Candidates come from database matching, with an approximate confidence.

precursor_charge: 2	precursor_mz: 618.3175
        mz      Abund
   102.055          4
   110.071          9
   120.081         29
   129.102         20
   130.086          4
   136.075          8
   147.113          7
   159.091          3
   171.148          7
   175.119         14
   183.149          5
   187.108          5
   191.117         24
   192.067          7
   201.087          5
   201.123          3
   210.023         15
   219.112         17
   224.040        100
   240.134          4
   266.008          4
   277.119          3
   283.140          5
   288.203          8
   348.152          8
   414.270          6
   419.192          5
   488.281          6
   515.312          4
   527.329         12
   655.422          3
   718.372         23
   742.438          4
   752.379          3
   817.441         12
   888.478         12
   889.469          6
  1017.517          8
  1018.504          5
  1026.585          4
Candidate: AFEAVTEAELR (very high)
Modified residues: none | Elemental formula: C54H86N14O19 | Intensity explained: 40% | Cleavages seen: 7 of 10 | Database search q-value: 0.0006 | Order not fixed by the main ion series: A1-F2, T6-E7, A8-E9
Labelled peaks:
imm F	120.081
a2+	191.117
y6+	718.372
b2+	219.112
y1+	175.119
y8+	888.478
y7+	817.441
b3+	348.152
y9+	1017.517
y2+	288.203
y4+	488.281
b4+	419.192
imm E	102.055

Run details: Proteins were proteolysed with trypsin. Measurements were performed with Q Exactive HF as the instrument.